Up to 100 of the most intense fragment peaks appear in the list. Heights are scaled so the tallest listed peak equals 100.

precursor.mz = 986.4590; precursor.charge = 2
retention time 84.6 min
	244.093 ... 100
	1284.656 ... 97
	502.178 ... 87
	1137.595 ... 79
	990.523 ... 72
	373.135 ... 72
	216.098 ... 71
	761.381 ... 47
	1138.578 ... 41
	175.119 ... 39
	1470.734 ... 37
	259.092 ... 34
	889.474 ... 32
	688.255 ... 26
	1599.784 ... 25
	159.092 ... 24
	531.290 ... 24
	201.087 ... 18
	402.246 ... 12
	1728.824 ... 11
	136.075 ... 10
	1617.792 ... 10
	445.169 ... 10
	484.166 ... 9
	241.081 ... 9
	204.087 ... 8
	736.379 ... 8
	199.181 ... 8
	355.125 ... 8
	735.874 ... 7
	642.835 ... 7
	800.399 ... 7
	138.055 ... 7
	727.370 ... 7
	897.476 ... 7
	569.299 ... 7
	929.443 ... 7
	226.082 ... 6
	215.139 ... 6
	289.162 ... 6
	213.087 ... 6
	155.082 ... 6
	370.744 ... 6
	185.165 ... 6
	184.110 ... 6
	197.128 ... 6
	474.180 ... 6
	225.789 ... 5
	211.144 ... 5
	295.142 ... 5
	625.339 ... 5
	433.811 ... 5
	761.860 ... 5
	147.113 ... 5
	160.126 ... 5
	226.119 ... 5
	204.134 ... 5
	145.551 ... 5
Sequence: (+57.02)-DAEEWFFTKTEELNR [70%]; something unlisted [30%]
Observed mass: 1970.903 Da
What each peak is: {"175.119": "y(1) +R", "289.162": "y(2) +N", "402.246": "y(3) +L", "531.290": "y(4) +E", "761.381": "y(6) +TE", "889.474": "y(7) +K", "990.523": "y(8) +T", "1137.595": "y(9) +F", "569.299": "y(9)++", "1284.656": "y(10) +F", "642.835": "y(10)++", "1470.734": "y(11) +W", "735.874": "y(11)++", "1599.784": "y(12) +E", "800.399": "y(12)++", "1728.824": "y(13) +E", "244.093": "b(2) +(+57.02)-DA", "373.135": "b(3) +E", "502.178": "b(4) +E", "688.255": "b(5) +W", "226.082": "b(2)-H2O", "355.125": "b(3)-H2O", "484.166": "b(4)-H2O", "216.098": "a(2)", "474.180": "a(4)", "201.087": "int(AE)", "241.081": "int(EE-H2O)", "259.092": "int(EE)", "295.142": "int(FF)", "445.169": "int(EEW)", "159.092": "imm W", "736.379": "y(11)++ isotope"}

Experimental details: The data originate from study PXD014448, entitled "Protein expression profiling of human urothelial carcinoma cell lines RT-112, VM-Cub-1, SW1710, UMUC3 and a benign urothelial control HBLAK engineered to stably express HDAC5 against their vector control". The sample is from Homo sapiens. Recorded for this sample: strain: HBLAK; material: cultured cells; genotype: empty vector control; health: benign urothelial; medium: CnT-Prime epithelial culture medium. Proteins were subjected to digestion with trypsin. MS2 spectra: HCD, acquired on Q Exactive.